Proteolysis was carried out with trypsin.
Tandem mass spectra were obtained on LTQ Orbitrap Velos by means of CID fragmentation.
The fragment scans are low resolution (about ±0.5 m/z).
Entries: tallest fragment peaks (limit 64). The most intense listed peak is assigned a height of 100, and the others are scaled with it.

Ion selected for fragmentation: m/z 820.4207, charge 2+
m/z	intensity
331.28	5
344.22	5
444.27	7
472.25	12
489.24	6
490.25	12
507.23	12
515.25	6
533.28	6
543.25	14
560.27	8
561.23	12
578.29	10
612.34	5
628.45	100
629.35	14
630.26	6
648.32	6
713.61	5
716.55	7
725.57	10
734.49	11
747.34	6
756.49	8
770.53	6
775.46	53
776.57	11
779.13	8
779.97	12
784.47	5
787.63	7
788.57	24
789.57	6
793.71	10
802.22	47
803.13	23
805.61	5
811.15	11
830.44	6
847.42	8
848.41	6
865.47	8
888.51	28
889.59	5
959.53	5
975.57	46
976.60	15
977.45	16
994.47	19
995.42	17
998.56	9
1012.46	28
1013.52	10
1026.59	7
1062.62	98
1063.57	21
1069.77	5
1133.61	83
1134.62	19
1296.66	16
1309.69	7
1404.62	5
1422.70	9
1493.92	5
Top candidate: TAGNYASSLM[Oxidation]PSLIAK
Estimated confidence: 0.99
Alternative assignments: none close
Theoretical neutral mass: 1638.8287 Da
Precursor mass error: -1.1 ppm
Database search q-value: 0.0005
Residues whose order the peaks leave open: T1-A2, G3-N4, P11-S12
Assignments: 331.28 (y3); 444.27 (y4); 628.45 (y6); 775.46 (y7); 888.51 (y8); 975.57 (y9); 1062.62 (y10); 1133.61 (y11); 1296.66 (y12); 734.49 (y14++); 344.22 (b4); 507.23 (b5); 578.29 (b6); 865.47 (b9); 1012.46 (b10); 1309.69 (b13); 1422.70 (b14); 1493.92 (b15); 725.57 (y14-H2O++); 489.24 (b5-H2O); 490.25 (b5-NH3); 560.27 (b6-H2O); 561.23 (b6-NH3); 648.32 (b7-NH3); 847.42 (b9-H2O); 994.47 (b10-H2O); 1404.62 (b14-H2O); 629.35 (y6 isotope); 776.57 (y7 isotope); 889.59 (y8 isotope); 976.60 (y9 isotope); 1013.52 (b10 isotope); 1063.57 (y10 isotope); 1134.62 (y11 isotope)